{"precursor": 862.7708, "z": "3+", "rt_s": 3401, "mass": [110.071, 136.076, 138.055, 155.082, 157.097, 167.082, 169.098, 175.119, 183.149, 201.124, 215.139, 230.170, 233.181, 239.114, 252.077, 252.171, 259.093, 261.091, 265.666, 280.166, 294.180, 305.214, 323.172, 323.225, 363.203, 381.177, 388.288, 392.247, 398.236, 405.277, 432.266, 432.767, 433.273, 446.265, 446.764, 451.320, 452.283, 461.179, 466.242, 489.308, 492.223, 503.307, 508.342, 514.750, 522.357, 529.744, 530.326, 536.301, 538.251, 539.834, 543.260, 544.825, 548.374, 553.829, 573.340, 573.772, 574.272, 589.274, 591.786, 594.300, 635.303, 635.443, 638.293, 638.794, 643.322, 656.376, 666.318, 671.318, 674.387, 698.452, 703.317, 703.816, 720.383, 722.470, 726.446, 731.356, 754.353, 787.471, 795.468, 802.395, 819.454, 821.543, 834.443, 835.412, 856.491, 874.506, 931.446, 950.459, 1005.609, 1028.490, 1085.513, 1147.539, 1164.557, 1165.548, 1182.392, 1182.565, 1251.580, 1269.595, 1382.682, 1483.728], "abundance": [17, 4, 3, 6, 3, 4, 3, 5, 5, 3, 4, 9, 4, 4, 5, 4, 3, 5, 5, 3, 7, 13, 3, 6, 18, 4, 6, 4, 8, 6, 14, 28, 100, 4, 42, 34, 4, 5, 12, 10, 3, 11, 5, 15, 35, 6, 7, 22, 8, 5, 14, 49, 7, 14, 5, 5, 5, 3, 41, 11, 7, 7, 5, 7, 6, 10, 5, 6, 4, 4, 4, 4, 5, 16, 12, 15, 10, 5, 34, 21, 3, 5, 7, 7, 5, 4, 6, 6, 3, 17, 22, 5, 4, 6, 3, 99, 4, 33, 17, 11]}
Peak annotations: 175.119 [y1 +R], 466.242 [y4 +GFS], 594.300 [y5 +Q], 731.356 [y6 +H], 802.395 [y7 +A], 931.446 [y8 +E], 1028.490 [y9 +P], 514.750 [y9^2], 1085.513 [y10 +G], 543.260 [y10^2], 1182.565 [y11 +P], 591.786 [y11^2], 1269.595 [y12 +S], 635.303 [y12^2], 1382.682 [y13 +L], 1483.728 [y14 +T], 433.273 [b1 +[+304.2071]-Q], 530.326 [b2 +P], 726.446 [b4 +PV], 1164.557 [y11-18], 1165.548 [y11-17], 1251.580 [y12-18], 795.468 [b5-98], 1005.609 [b7-98], 405.277 [a1], 698.452 [a4], 155.082 [int(PG)], 201.124 [int(LS)], 215.139 [int(LT)], 294.180 [int(PPV)], 381.177 [int(PGPE)], 461.179 [int(PPVS[+79.9663])], 589.274 [int(PGPEAH)], 671.318 [int(PPVS[+79.9663]PL)], 110.071 [imm(H)], 305.214 [whole tag]
Proposed peptide: [+304.2071]-QPPVS[+79.9663]PLTLSPGPEAHQGFSR
Estimated confidence: 99%
Modified residues: a TMTpro tag on the N-terminus and phosphorylation on S5; Chemical formula: C106[13C]7H178N29[15N]2O36P; Mass error: -2.2 ppm; Bond coverage: 15 of 20; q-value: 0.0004; Order not fixed by the main ion series: P3-V4, S5-L7, G18-S20

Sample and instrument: The sample derives from Homo sapiens. Recorded for this sample: strain: HEC-50B; material: cells; time: 12 days culture; extract: phosphopeptides (Fe-NTA enrichment); mixed conditions: wild type and MAPK14 knockout, 2D monolayer and 3D spheroid; fraction: 2. Peptides were generated by digestion with trypsin. Instrument = Orbitrap Exploris 480; fragmentation = HCD.